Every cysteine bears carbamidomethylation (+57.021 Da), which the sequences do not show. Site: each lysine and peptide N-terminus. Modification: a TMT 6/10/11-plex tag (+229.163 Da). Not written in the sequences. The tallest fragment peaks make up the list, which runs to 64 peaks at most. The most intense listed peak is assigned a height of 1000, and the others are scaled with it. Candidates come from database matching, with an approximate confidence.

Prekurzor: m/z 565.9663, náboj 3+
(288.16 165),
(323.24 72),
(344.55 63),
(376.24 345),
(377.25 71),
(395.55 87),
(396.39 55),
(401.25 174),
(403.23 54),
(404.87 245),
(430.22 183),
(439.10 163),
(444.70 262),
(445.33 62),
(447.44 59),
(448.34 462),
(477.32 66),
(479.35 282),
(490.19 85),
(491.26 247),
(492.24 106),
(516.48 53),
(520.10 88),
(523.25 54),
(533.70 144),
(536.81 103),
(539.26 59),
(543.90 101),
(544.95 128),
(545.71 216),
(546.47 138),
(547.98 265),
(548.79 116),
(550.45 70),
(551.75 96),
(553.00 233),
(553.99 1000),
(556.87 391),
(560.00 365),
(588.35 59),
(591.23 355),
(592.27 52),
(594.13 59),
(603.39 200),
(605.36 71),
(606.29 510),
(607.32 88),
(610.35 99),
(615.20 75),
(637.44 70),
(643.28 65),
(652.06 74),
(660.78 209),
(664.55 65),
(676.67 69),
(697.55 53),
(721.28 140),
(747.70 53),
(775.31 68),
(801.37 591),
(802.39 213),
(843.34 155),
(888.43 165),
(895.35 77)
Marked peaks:
y1 +K	376.24
y2 +D	491.26
y3 +D	606.29
y4 +D	721.28
y5(2+) +S	404.87
y6 +S	895.35
y6(2+)	448.34
b2 +PY	490.19
b3 +T	591.23
b5 +PI	801.37
b5(2+)	401.25
b6 +S	888.43
b6(2+)	444.70
b8(2+) +SD	545.71
b9(2+) +D	603.39
b10(2+) +D	660.78
y3-H2O	588.35
b7-H2O(2+)	479.35
b8-H2O(2+)	536.81
precursor-H2O(3+)	560.00
y1 M+1	377.25
y2 M+1	492.24
b3 M+1	592.27
y3 M+1	607.32
b5 M+1	802.39
Interpretation: PYTPISSDDDK - 99%
Mods: only the fixed ones
Formula: C69[13C]8H120N14[15N]2O26
Theoretical neutral mass: 1694.8769 Da
Cleavages seen: 8 of 10
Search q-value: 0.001
Source protein: NADH-cytochrome b5 reductase 3 (CYB5R3, P00387)
Residues: 93-103
Taxon: Homo sapiens

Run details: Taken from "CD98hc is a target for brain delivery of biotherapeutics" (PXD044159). The analysed material came from Homo sapiens. Digestion of the proteins employed trypsin. The peptide ions were fragmented by CID; the mass spectrometer was Orbitrap Fusion. Expect fragment mass errors of up to 0.5 m/z.